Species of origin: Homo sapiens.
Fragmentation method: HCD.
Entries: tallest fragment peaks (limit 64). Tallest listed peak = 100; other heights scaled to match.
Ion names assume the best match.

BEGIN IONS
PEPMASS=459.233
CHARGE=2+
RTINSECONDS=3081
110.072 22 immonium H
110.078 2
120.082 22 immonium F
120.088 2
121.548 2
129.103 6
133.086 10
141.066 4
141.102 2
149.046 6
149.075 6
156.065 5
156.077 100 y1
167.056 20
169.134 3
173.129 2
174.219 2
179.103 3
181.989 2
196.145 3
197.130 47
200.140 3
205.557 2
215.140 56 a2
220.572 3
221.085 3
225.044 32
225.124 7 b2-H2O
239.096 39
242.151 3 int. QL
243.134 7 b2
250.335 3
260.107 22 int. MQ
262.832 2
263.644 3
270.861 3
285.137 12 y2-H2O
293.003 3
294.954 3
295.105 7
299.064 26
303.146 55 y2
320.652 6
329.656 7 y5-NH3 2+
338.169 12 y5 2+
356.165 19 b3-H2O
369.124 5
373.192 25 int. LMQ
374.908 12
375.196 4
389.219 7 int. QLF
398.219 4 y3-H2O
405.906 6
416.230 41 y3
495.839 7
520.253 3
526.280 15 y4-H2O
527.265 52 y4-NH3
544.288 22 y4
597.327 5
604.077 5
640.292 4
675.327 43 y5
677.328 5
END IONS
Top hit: ELMQLFH [0.99]
Modified residues: none; Chemical formula: C42H64N10O11S; Bond coverage: 5 of 6; Protein's organism: Homo sapiens